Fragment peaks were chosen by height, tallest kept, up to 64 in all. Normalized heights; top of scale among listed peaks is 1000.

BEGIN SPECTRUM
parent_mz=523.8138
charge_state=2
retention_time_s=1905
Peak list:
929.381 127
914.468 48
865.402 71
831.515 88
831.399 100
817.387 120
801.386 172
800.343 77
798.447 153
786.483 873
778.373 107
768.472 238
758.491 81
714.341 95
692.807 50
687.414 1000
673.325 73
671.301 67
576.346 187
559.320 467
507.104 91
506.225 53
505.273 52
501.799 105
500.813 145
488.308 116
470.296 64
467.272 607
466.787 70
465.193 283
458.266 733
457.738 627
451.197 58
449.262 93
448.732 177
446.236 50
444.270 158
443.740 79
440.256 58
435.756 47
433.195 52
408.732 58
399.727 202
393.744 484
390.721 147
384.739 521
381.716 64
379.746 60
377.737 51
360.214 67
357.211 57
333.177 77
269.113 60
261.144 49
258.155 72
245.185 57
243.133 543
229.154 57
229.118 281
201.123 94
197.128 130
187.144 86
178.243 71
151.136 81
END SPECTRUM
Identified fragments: 261.14 = y2 +EL, 360.21 = y3 +V, 488.31 = y4 +K, 258.16 = b2 +TR, 446.24 = b4 +ST, 559.32 = b5 +L, 687.41 = b6 +K, 786.48 = b7 +V, 393.74 = b7++, 458.27 = b8++ +E, 243.13 = y2-H2O, 470.30 = y4-H2O, 768.47 = b7-H2O, 384.74 = b7-H2O++, 449.26 = b8-H2O++, 758.49 = a7, 201.12 = internal-VE-CO, 229.12 = internal-VE, 357.21 = internal-KVE
Assignment: TRSTLKVEL (99%)
Modifications: none | Monoisotopic mass: 1045.6132 Da | Share of listed intensity explained: 52% | Cleavages seen: 6 of 8 | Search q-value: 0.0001 | Protein: U5 small nuclear ribonucleoprotein 200 kDa helicase (SNRNP200, O75643) | Location: 1194-1202 | Taxon: Homo sapiens | Neutral mass: 1045.613 Da | Residues the ladder does not order: T1-R2, S3-T4

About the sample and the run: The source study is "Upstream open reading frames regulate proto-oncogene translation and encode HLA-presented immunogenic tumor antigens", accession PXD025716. Sample organism: Homo sapiens. The sample: material: CD34-enriched hematopoietic progenitor cells from mobilized blood; clinical group: benign (no hematological malignancy); extract: HLA class I peptides (W6/32 immunoaffinity); method: nano-LC-MS/MS, Orbitrap Fusion Lumos, CID, positive. Protease treatment was omitted before the peptides were measured. Fragmentation: CID.